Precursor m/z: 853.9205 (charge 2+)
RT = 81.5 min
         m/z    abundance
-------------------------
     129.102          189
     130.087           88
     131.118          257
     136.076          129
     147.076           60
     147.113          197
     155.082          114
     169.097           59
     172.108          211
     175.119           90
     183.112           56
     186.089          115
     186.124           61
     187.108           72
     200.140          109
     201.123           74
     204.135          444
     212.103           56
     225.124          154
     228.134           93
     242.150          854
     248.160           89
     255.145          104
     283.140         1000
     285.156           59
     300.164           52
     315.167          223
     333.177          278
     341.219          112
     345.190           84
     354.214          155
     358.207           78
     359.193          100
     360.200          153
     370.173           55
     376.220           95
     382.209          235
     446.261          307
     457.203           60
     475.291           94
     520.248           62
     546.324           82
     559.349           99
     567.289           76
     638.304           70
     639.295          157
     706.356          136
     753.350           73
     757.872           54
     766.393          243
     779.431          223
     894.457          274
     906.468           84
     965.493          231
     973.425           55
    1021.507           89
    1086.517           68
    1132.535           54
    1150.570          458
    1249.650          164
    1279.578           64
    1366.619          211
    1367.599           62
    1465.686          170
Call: IQVSEEDSLC[Carbamidomethyl]AVQTK
How sure: 99%
Elemental formula: C70H119N19O28S; Monoisotopic mass: 1705.8193 Da; Explained intensity: 31%; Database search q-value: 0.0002; Protein's organism: Caenorhabditis elegans; Precursor neutral mass: 1705.826 Da
Matched peaks: 242.150 (b2), 315.167 (internal QVS), 1366.619 (y12), 147.113 (y1), 129.102 (y1-H2O), 1465.686 (y13), 225.124 (b2-NH3), 706.356 (y6), 341.219 (b3), 359.193 (y3-NH3), 376.220 (y3), 475.291 (y4), 248.160 (y2), 1021.507 (y9), 130.087 (y1-NH3), 906.468 (y8), 546.324 (y5), 358.207 (y3-H2O), 1279.578 (y11), 1132.535 (y10-H2O)

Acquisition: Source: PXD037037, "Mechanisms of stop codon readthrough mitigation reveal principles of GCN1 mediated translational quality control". Species in the dataset: Caenorhabditis elegans and Homo sapiens. Enzyme: trypsin. For these measurements the instrument was Q Exactive HF and fragmentation was done by HCD.